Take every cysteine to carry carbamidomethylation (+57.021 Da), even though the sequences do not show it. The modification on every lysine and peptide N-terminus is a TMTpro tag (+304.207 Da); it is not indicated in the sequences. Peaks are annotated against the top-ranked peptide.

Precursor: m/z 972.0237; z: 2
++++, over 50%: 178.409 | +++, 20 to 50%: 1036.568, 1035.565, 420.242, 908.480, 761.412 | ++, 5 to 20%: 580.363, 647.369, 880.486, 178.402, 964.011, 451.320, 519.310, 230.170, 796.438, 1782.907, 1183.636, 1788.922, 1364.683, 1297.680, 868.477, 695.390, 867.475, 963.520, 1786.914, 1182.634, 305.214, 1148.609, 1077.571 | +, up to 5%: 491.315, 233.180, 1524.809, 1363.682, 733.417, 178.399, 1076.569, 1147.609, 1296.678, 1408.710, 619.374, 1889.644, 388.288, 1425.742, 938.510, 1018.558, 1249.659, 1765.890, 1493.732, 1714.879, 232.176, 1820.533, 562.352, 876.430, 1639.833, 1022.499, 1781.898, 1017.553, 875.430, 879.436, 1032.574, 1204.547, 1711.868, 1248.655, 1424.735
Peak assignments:
- y1 +K, 451.320
- y2 +E, 580.363
- y3 +D, 695.390
- y4 +T, 796.438
- y5 +A, 867.475
- y6 +A, 938.510
- y7 +P, 1035.565
- y8 +F, 1182.634
- y9 +N, 1296.678
- y10 +Q, 1424.735
- b1 +D, 420.242
- b2 +V, 519.310
- b3 +Q, 647.369
- b4 +N, 761.412
- b5 +F, 908.480
- b7 +PA, 1076.569
- b8 +A, 1147.609
- b9 +T, 1248.655
- b10 +D, 1363.682
- y2-H2O, 562.352
- y7-H2O, 1017.553
- a2, 491.315
- a3, 619.374
- a4, 733.417
- a5, 880.486
- cleaved tag, 305.214
- y5 isotope, 868.477
- y7 isotope, 1036.568
- b7 isotope, 1077.571
- b8 isotope, 1148.609
- b9 isotope, 1249.659
Putative IDs:
1) DVQNFPAATDEK: very high, 99%
Modifications: only the fixed ones
Molecular formula: C73[13C]14H137N17[15N]4O28
Theoretical neutral mass: 1942.0293 Da
Mass error: +1.8 ppm
Intensity explained: 57%
Species: Homo sapiens
Observed mass: 1942.033 Da

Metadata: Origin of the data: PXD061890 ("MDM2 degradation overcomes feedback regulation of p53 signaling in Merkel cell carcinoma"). The sample originates from Homo sapiens. Cleaved with trypsin. Tandem mass spectra were obtained on Orbitrap Fusion Lumos by means of HCD fragmentation.